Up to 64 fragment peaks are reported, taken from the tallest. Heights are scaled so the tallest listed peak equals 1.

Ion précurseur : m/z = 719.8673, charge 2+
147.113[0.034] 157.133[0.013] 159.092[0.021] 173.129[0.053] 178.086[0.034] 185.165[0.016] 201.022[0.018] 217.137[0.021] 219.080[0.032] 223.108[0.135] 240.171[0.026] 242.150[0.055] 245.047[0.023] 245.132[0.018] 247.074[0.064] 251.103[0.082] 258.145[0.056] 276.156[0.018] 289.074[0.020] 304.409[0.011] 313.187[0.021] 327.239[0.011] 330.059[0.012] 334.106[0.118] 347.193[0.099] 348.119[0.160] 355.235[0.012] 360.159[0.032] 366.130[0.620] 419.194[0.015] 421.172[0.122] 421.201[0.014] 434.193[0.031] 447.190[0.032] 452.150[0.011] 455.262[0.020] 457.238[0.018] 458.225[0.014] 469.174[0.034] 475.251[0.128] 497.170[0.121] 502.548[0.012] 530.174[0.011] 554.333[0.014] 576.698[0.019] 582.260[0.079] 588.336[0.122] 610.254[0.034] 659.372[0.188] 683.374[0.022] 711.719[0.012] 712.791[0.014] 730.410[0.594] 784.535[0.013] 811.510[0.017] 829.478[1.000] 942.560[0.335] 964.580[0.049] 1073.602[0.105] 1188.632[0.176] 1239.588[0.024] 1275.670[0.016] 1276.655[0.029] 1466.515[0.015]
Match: YSDMIVAAIQAEK
Posterior probability: 0.99
Mods: none
Molecular formula: C63H103N15O21S
Calculated monoisotopic mass: 1437.7174 Da
Precursor error: +1.9 ppm
Intensity explained: 86%
Measured neutral mass: 1437.720 Da
Ion assignments:
- y1, 147.113
- int. MI-CO, 217.137
- int. DM-CO, 219.080
- a2, 223.108
- int. IQ, 242.150
- int. MI, 245.132
- int. DM, 247.074
- b2, 251.103
- y2-H2O, 258.145
- y2, 276.156
- int. AIQ, 313.187
- int. SDM, 334.106
- y3, 347.193
- b3-H2O, 348.119
- int. IVAA, 355.235
- int. DMI, 360.159
- b3, 366.130
- int. SDMI, 447.190
- y4-H2O, 457.238
- y4-NH3, 458.225
- a4, 469.174
- y4, 475.251
- b4, 497.170
- a5, 582.260
- y5, 588.336
- b5, 610.254
- y6, 659.372
- y7, 730.410
- y8, 829.478
- y9, 942.560
- y10, 1073.602
- y11, 1188.632
- y12, 1275.670

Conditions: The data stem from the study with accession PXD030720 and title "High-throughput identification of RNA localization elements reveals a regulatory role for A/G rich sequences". The sample was taken from Mus musculus. Experimental condition: material: RNA pull-down eluate from differentiated neuronal cell lysate; extract: desthiobiotinylated RNA affinity purification. Proteins were digested with trypsin. Tandem mass spectra were obtained on Q Exactive HF. Fragment peaks have been charge-reduced to 1+ wherever their charge could be determined.